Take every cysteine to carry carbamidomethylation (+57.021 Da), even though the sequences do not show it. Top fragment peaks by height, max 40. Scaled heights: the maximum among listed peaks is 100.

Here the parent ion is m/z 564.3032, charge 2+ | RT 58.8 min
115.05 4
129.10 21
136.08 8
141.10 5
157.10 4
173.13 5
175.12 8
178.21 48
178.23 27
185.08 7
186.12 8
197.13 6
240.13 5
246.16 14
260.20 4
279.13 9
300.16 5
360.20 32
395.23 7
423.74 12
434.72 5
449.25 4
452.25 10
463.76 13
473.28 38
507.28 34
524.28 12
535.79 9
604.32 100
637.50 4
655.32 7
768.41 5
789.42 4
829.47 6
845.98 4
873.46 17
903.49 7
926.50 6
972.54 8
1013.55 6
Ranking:
1. (-17.03)-QIGK(+114.04)MLNAR - very strong
Modifications: cyclisation to pyroglutamate on the N-terminus and a diglycine remnant of ubiquitin on K4
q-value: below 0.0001
Protein: Vesicle-fusing ATPase (NSF, P46459)
Species: Homo sapiens
Fragment annotation:
* 604.32 = y5
* 473.28 = y4
* 360.20 = y3
* 246.16 = y2
* 423.74 = y6²⁺
* 524.28 = b4
* 452.25 = y7²⁺
* 175.12 = y1
* 903.49 = y7
* 655.32 = b5
* 197.13 = a2
* 300.16 = int GK(+114.04)
* 768.41 = b6

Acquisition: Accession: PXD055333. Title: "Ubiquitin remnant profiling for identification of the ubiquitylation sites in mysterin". Sample origin: Homo sapiens. Conditions of this sample: strain: HEK293T; material: cells; genotype: mysterin RING finger mutant (H4014N) overexpression; extract: K-ε-GG ubiquitin remnant peptide enrichment. The peptides result from digestion with trypsin. Instrument and fragmentation method: Orbitrap Fusion Lumos, HCD.